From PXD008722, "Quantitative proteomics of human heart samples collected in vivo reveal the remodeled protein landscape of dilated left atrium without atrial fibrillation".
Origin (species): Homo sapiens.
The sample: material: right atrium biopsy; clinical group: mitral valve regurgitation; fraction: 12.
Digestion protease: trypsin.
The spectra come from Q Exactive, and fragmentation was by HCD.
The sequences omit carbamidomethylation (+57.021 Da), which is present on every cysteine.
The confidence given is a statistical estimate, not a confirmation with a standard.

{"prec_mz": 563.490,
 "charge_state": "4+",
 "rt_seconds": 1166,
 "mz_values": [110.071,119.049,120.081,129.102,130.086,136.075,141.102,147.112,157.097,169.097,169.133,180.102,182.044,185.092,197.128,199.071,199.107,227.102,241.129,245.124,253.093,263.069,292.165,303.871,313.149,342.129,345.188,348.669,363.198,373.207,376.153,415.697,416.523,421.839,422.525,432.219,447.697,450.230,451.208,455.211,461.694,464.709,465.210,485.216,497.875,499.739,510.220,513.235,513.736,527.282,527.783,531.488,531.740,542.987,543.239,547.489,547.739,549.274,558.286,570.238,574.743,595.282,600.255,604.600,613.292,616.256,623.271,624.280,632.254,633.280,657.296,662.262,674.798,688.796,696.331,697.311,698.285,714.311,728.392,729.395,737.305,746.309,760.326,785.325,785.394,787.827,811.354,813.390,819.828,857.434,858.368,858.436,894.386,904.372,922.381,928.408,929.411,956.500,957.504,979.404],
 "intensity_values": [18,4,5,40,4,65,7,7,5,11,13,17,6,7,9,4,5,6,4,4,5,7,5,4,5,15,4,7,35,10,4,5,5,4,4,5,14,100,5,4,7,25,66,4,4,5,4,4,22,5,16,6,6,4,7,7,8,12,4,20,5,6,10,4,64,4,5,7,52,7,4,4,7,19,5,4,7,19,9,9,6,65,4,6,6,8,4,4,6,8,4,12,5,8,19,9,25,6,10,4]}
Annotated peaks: Imm-H at 110.07, Imm-Y at 136.08, b2-CH4SO at 197.13, int PE-CO at 199.11, int PE at 227.10, y2-NH3 at 245.12, int DH at 253.09, int M[+15.9949]D at 263.07, int PED at 342.13, y3-H2O at 345.19, y3 at 363.20, b3 at 376.15, b11 3+ at 421.84, y4-H2O at 432.22, y4 at 450.23, int PEDI at 455.21, b8 2+ at 461.69, b13 3+ at 497.88, b9 2+ at 510.22, precursor-CH4SO 4+ at 547.49, precursor-CH4SO 4+ M+1 at 547.74, b5 at 570.24, b10 2+ at 574.74, y5-H2O at 595.28, y5 at 613.29, b11 2+ at 632.25, b12 2+ at 688.80, y6-CH4SO at 696.33, b6 at 698.29, b13-H2O 2+ at 737.31, b13 2+ at 746.31, y6 at 760.33, b7 at 785.33, y7-CH4SO at 811.35, b14 2+ at 819.83, a8 at 894.39, b8-H2O at 904.37, b8 at 922.38
Top hit: LM[+15.9949]DHGQSHPEDIDM[+15.9949]YSTRS
How sure: almost certain
PTMs: oxidation on M2 and oxidation on M14; Molecular formula: C91H139N27O36S2; Theoretical neutral mass: 2249.9317 Da; Explained intensity: 52%; Bonds covered: 13 of 18; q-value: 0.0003; Source protein: MICOS complex subunit MIC27 (APOOL, Q6UXV4); Location: 250-268; Organism: Homo sapiens; Precursor neutral mass: 2249.931 Da
Another precursor seems to contribute: APVEGIGQPEK, 2+, precursor 562.80. Ions: y1 at 147.11, b2 at 169.10, y3 at 373.21, y5 at 558.29, y7 at 728.39, y8 at 857.43, y9 at 956.50